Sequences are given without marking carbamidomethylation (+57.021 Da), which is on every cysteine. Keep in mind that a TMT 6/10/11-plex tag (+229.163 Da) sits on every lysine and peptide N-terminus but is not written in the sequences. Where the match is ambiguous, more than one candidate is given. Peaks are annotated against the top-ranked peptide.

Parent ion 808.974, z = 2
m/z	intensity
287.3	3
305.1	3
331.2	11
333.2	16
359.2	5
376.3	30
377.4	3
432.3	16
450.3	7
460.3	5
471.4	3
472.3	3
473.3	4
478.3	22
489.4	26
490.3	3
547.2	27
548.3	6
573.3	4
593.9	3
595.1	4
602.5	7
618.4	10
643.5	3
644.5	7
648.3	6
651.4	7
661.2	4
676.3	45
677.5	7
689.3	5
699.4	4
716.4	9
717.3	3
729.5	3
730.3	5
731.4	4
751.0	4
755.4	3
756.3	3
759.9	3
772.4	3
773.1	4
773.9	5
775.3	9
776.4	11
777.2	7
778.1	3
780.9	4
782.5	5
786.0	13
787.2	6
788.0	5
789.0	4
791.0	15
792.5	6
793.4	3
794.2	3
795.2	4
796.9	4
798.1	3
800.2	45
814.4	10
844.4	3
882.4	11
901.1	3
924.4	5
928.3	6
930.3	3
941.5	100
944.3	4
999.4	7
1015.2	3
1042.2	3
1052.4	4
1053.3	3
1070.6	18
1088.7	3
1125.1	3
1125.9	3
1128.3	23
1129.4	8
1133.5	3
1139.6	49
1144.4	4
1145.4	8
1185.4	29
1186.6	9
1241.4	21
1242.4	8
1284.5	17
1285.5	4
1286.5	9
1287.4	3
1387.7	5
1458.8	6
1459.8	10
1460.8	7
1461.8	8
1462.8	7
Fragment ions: 331.2 (b1+); 359.2 (y1-NH3+); 376.3 (y1+); 377.4 (y1+ M+1); 450.3 (a2+); 460.3 (b2-H2O+); 472.3 (y2-NH3+); 478.3 (b2+); 489.4 (y2+); 490.3 (y2+ M+1); 547.2 (a3+); 618.4 (y3+); 689.3 (b4+); 699.4 (y4-H2O+); 800.2 (prec-H2O++); 814.4 (y5+); 882.4 (b6-H2O+); 999.4 (b7+); 1128.3 (b8+); 1129.4 (b8+ M+1); 1139.6 (y8+); 1286.5 (y9+); 1287.4 (y9+ M+1)
Top candidate: TFPNNPVELK, probability 0.99
Chemical formula: C69[13C]8H123N15[15N]2O20
Matched intensity: 35%
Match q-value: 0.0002
Source protein: Dystonin (DST, Q03001)
Organism: Homo sapiens
Measured neutral mass: 1615.933 Da

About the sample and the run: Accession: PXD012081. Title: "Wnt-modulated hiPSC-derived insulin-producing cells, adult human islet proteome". Organism of origin: Homo sapiens. Conditions of this sample: run type: fraction series; material: hiPSC-derived pancreatic endocrine cells and adult pancreatic islets (mixed in TMT pool); extract: basic pH reversed-phase peptide fraction. Protease used: trypsin. Measured on Orbitrap Fusion (CID). MS2 resolution: low (0.5 m/z tolerance).